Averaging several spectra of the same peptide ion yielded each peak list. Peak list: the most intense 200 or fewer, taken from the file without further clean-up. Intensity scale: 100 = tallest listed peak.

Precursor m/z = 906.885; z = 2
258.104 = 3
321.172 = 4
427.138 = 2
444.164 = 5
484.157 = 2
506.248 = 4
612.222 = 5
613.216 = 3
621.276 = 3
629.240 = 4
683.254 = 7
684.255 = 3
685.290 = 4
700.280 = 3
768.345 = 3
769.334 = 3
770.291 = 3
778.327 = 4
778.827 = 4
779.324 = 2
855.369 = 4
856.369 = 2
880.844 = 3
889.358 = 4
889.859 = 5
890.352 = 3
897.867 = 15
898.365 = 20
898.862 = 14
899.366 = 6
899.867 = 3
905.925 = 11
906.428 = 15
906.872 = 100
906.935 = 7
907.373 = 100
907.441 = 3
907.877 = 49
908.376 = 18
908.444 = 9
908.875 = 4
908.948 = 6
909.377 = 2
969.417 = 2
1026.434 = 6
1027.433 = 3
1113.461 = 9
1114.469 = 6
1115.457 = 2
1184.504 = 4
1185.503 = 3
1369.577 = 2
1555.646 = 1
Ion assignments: 321.17 y3, 506.25 y5, 621.28 y6, 768.35 y7, 855.37 y8, 969.42 y9, 1026.43 y10, 1113.46 y11, 1184.50 y12, 1369.58 y14, 685.29 y14^2+, 1555.65 y16, 778.33 y16^2+, 258.10 b2, 444.16 b4, 629.24 b6, 700.28 b7, 769.33 y16-H2O^2+, 427.14 b4-NH3, 484.16 b5-NH3, 612.22 b6-NH3, 683.25 b7-NH3, 770.29 b8-NH3, 897.87 prec-H2O^2+, 898.37 prec-NH3^2+, 906.87 prec^2+, 613.22 b6-NH3 M+1, 684.26 b7-NH3 M+1, 778.83 y16^2+ M+1, 779.32 y16^2+ M+2, 856.37 y8 M+1, 898.86 prec-NH3^2+ M+1, 899.37 prec-NH3^2+ M+2, 899.87 prec-NH3^2+ M+3, 907.37 prec^2+ M+1, 907.88 prec^2+ M+2, 908.38 prec^2+ M+3, 1027.43 y10 M+1, 1114.47 y11 M+1, 1115.46 y11 M+2, 1185.50 y12 M+1
Plausible peptides:
1) QEGEGQASGNSFDNASSK, 0.99
PTMs: none
Molecular formula: C71H109N23O33
Calculated mass: 1811.7558 Da
Backbone bonds with an ion: 11 of 17
Order not fixed by the main ion series: Q1-E2, G3-E4, G5-Q6, N14-A15, S16-K18

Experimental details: Species sampled: Zea mays. Fragmentation by CID.